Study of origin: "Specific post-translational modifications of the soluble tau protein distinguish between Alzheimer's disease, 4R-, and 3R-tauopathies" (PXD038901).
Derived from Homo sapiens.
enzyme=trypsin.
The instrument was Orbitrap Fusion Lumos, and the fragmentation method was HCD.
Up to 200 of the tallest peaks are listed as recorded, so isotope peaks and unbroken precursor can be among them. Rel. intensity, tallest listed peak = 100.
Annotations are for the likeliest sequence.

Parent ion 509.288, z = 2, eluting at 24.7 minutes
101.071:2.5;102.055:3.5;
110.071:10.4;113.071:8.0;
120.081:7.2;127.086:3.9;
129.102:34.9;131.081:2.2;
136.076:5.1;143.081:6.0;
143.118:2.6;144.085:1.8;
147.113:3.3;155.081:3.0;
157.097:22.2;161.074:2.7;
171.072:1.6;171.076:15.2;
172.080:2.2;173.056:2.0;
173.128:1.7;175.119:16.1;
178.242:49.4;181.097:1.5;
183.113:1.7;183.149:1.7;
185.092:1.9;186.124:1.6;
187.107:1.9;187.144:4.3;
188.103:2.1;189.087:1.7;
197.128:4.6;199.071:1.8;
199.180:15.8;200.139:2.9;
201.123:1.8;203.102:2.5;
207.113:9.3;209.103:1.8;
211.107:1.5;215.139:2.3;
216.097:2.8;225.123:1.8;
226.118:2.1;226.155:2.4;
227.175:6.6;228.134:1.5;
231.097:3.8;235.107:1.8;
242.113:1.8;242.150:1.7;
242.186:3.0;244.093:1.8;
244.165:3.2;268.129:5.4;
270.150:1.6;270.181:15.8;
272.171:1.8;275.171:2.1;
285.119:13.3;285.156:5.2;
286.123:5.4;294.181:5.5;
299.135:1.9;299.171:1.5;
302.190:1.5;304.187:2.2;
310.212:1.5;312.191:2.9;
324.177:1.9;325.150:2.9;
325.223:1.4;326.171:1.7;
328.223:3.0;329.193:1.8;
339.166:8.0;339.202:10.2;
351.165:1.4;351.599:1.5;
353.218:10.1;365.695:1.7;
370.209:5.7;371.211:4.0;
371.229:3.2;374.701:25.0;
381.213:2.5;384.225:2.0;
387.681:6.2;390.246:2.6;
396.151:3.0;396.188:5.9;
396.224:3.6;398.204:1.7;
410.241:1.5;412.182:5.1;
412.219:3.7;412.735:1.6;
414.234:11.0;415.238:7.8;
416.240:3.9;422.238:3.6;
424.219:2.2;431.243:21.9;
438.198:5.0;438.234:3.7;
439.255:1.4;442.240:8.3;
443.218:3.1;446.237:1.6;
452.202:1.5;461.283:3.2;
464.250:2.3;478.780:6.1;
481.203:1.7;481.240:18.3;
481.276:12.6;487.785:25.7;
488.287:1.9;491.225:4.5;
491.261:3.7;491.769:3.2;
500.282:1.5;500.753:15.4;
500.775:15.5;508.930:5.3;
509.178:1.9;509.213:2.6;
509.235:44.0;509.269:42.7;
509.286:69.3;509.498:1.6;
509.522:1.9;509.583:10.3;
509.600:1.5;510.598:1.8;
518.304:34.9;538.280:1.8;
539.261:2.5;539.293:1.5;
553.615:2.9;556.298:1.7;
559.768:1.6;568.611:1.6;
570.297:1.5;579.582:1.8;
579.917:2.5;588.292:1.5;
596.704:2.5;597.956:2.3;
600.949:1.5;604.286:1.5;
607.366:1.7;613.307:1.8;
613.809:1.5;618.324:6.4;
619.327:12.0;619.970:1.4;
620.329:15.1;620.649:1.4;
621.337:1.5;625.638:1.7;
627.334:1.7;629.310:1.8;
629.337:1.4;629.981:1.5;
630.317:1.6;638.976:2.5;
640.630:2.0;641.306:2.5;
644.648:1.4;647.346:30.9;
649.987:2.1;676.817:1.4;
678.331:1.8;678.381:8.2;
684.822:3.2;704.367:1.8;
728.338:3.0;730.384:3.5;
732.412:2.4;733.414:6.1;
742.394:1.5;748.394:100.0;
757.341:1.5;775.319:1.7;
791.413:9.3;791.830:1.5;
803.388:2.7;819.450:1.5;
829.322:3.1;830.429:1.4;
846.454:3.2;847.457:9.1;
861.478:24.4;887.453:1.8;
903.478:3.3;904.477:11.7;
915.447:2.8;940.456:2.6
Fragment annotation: 102.055 (immonium E) | 129.102 (a1) | 157.097 (b1) | 175.119 (y1) | 187.144 (internal IT-CO) | 197.128 (internal IT-H2O) | 203.102 (internal TE-CO) | 215.139 (internal IT) | 216.097 (internal GAS) | 231.097 (internal TE) | 242.186 (a2) | 270.181 (b2) | 324.177 (y6 2+) | 353.218 (b3-H2O) | 365.695 (y7-H2O 2+) | 371.229 (b3) | 374.701 (y7 2+) | 390.246 (y3) | 431.243 (y8 2+) | 461.283 (y4) | 500.282 (p-H2O 2+) | 500.775 (p-NH3 2+) | 509.286 (p 2+) | 518.304 (y5) | 629.337 (y6-H2O) | 647.346 (y6) | 730.384 (y7-H2O) | 748.394 (y7) | 861.478 (y8)
Candidate: (+43.01)-LITEGASKR
Confidence in the match: likely, 75%
Neutral mass: 1016.561 Da